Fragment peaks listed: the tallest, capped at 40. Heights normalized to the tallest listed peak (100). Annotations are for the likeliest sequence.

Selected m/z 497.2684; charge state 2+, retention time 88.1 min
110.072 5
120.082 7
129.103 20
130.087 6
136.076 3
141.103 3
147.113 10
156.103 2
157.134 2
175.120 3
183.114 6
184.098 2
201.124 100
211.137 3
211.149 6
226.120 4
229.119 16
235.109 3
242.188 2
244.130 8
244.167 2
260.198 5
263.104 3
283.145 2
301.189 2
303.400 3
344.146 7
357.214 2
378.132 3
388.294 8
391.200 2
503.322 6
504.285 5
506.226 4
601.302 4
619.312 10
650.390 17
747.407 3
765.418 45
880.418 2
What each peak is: immonium F 120.082, y1-H2O 129.103, y1-NH3 130.087, y1 147.113, a2 201.124, b2 229.119, int DF-CO 235.109, y2-H2O 242.188, int DK 244.130, y2 260.198, int DF 263.104, b3 344.146, int DKL 357.214, int DFD 378.132, y3 388.294, int FDK 391.200, y4 503.322, int FDKL 504.285, int DFDK 506.226, y5 650.390, y6-H2O 747.407, y6 765.418
Peptide call: DLDFDKLK
ID confidence: 99%
Modified residues: none | Calculated mass: 992.5179 Da | Bonds covered: 6 of 7 | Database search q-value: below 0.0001 | Precursor neutral mass: 992.522 Da | Order not shown by the fragments: D1-L2

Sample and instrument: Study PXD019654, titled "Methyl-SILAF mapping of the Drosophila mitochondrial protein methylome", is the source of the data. Taxonomy: Drosophila melanogaster. Proteins were proteolysed with trypsin. Peptides were fragmented with HCD.